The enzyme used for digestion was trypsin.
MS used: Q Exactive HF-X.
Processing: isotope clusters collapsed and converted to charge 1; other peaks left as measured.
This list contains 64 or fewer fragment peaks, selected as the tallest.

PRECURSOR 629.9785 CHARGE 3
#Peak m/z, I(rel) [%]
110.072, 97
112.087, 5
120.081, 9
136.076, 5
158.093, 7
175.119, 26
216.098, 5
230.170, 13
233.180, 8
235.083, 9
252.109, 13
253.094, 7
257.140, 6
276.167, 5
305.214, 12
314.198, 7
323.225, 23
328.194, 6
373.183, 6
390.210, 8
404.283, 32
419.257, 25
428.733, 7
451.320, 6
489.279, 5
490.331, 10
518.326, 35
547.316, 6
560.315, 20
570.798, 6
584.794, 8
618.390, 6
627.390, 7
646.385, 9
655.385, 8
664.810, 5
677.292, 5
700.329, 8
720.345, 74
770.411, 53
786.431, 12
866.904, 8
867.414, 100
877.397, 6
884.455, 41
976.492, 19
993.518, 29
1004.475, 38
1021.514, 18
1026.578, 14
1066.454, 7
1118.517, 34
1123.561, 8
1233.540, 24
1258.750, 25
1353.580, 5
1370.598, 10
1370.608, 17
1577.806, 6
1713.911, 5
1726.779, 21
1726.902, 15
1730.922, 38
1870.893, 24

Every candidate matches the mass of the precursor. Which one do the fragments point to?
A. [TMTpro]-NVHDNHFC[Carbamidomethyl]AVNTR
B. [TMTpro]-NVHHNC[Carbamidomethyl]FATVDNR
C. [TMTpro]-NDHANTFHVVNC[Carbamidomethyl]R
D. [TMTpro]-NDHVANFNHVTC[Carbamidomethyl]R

Candidate A. The matched b and y ions number 21 for A, 7 for B, 2 for C and 4 for D.

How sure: 0.99
Fragment ions:
m/z 110.072: imm H
m/z 112.087: imm R-NH3
m/z 120.081: imm F
m/z 158.093: y1-NH3
m/z 175.119: y1
m/z 216.098: int NT
m/z 252.109: int NH
m/z 253.094: int HD
m/z 276.167: y2
m/z 305.214: intact tag
m/z 328.194: b3 2+
m/z 373.183: y3-NH3
m/z 390.210: y3
m/z 419.257: b1
m/z 489.279: y4
m/z 490.331: a2
m/z 518.326: b2
m/z 560.315: y5
m/z 584.794: b7 2+
m/z 627.390: a3
m/z 655.385: b3
m/z 664.810: b8 2+
m/z 677.292: y11-NH3 2+
m/z 700.329: b9 2+
m/z 720.345: y6
m/z 770.411: b4
m/z 867.414: y7
m/z 884.455: b5
m/z 993.518: a6
m/z 1004.475: y8
m/z 1021.514: b6
m/z 1118.517: y9
m/z 1233.540: y10
m/z 1353.580: y11-NH3
m/z 1370.598: y11